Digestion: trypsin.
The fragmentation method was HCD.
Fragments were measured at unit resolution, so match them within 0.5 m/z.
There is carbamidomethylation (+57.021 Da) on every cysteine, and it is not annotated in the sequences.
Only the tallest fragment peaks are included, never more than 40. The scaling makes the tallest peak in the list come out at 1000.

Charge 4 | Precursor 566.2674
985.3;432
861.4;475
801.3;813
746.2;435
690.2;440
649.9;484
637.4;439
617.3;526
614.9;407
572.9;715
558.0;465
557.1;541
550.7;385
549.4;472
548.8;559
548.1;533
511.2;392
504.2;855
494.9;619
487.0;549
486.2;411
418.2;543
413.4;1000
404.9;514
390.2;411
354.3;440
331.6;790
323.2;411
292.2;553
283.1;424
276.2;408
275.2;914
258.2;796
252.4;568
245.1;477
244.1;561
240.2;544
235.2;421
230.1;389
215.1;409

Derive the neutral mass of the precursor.
Neutral mass = 4 × (m/z − 1.00728) = 2261.040 Da.

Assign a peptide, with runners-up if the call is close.
YKHNFYYQEQDEINDKK (confidence 99%)

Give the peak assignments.
y2 = 275.2 | y4 = 504.2 | b8++ = 572.9 | b2 = 292.2 | y5 = 617.3 | y7 = 861.4 | b5 = 690.2 | b9++ = 637.4 | y3 = 390.2 | b3++ = 215.1

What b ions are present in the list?
b2, b3, b5, b8 and b9.

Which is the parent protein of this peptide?
Kanosamine-6-phosphate phosphatase (ntdB, O07565), residues 150 to 166.